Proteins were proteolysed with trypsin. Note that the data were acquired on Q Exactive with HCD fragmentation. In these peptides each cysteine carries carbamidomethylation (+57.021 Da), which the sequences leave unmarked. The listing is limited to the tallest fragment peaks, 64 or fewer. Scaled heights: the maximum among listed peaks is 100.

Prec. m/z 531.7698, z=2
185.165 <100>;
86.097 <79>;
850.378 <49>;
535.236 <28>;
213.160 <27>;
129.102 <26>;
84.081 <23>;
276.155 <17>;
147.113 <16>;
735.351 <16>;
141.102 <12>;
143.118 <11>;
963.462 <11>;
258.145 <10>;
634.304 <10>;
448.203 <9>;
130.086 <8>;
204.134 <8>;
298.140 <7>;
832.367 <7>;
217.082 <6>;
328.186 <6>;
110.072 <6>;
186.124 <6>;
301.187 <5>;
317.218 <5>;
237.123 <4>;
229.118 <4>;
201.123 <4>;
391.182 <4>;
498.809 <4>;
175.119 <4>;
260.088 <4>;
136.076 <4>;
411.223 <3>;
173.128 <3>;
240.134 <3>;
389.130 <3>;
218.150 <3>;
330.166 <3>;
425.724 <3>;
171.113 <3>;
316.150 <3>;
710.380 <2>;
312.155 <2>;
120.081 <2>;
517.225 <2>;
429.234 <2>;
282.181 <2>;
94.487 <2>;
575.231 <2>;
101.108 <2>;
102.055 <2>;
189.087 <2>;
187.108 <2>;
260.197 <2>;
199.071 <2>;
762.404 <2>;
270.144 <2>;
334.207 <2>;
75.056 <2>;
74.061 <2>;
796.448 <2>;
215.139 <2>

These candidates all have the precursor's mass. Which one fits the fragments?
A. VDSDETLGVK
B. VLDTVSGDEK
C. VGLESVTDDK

Chosen: B (VLDTVSGDEK). b and y ions matched in the spectrum: 2 for A, 12 for B and 2 for C.

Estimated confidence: 99%
Assigned peaks: 74.061 = T immonium, 84.081 = K-NH3 immonium, 86.097 = L/I immonium, 101.108 = K immonium, 102.055 = E immonium, 129.102 = y1-H2O, 130.086 = y1-NH3, 147.113 = y1, 173.128 = internal TV-CO, 185.165 = a2, 187.108 = internal VS, 189.087 = internal DT-CO, 199.071 = internal DT-H2O, 201.123 = internal TV, 213.160 = b2, 217.082 = internal DT, 229.118 = internal LD, 258.145 = y2-H2O, 260.088 = internal SGD, 276.155 = y2, 298.140 = internal DTV-H2O, 312.155 = internal LDT-H2O, 316.150 = internal DTV, 328.186 = b3, 330.166 = internal LDT, 389.130 = internal SGDE, 391.182 = y3, 411.223 = b4-H2O, 429.234 = b4, 448.203 = y4, 517.225 = y5-H2O, 535.236 = y5, 634.304 = y6, 735.351 = y7, 832.367 = y8-H2O, 850.378 = y8, 963.462 = y9